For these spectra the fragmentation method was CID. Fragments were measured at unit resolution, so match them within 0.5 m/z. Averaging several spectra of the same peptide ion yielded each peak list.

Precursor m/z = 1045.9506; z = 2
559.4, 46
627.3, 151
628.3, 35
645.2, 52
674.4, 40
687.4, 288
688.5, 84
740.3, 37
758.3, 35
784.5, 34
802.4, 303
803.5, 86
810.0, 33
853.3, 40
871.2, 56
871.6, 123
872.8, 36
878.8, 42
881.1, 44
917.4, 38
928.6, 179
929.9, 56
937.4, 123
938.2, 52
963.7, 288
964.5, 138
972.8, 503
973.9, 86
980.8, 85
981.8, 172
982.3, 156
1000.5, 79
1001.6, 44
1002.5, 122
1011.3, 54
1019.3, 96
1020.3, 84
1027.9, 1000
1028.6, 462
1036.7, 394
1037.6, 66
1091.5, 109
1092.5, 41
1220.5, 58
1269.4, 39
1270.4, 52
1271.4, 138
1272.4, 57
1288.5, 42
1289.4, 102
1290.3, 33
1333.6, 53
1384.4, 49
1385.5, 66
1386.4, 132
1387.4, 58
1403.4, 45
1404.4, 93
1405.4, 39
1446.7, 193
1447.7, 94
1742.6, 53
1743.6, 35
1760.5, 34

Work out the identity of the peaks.
972.8 is b18(2+), 1036.7 is prec-18(2+), 802.4 is y7, 687.4 is y6, 1446.7 is y13, 981.8 is y18(2+), 982.3 is b9-18, 1271.4 is b12-18, 1386.4 is b13-18, 937.4 is b17(2+), 1091.5 is y10, 1289.4 is b12, 1447.7 is y13 M+1, 1404.4 is b13, 803.5 is y7 M+1, 688.5 is y6 M+1, 1000.5 is b9, 1220.5 is y11, 1387.4 is b13-18 M+1, 1272.4 is b12-18 M+1, 871.2 is b8, 929.9 is y17(2+), 1742.6 is b16-18, 1333.6 is y12, 645.2 is b6, 1001.6 is b9 M+1, 1092.5 is y10 M+1, 853.3 is b8-18, 1405.4 is b13 M+1, 917.4 is y8, 740.3 is b7-18, 758.3 is b7, 784.5 is y7-18, 1760.5 is b16, 1290.3 is b12 M+1, 810.0 is y15(2+)

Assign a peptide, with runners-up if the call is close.
ECCHGDLLECADDRAELAK, 99%

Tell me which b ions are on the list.
b6, b7, b8, b9, b12, b13, b16, b17 and b18.

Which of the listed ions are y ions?
y6, y7, y8, y10, y11, y12, y13, y15, y17 and y18.

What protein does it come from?
Albumin (Alb, P02770), residues 268 to 286.

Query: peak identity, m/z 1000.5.
m/z 1000.5 is identified as b9, representing the first 9 residues (ECCHGDLLE), charge 1+.